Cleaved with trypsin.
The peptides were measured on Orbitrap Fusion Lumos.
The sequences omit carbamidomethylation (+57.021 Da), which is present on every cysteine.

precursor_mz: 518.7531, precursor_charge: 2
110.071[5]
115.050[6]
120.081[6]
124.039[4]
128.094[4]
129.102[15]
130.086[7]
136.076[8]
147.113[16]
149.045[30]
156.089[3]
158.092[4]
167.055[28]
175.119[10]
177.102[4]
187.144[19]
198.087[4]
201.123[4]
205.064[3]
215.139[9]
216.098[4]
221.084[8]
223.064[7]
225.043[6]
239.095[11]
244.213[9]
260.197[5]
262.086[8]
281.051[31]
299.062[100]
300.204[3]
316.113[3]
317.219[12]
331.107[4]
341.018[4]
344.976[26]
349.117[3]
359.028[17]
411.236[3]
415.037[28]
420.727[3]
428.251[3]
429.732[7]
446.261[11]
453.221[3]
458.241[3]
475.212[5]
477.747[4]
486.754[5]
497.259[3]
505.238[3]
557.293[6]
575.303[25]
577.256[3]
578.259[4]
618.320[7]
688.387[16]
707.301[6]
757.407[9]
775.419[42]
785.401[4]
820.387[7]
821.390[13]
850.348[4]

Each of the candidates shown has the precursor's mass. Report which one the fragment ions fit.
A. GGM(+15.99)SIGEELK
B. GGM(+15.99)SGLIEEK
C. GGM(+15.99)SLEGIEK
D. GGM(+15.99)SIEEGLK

D fits best.

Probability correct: 99%
Assignments: y7 775.419 | y5 575.303 | y1 147.113 | y6 688.387 | y1-H2O 129.102 | y3 317.219 | y4 446.261 | y7-H2O 757.407 | b3 262.086 | y1-NH3 130.086 | b2 115.050 | y5-H2O 557.293 | precursor-CH4SO 2+ 486.754 | y2 260.197 | b4-H2O 331.107 | b3-CH4SO 198.087 | b4 349.117 | y4-H2O 428.251 | y8-NH3 2+ 453.221 | internal EEG 316.113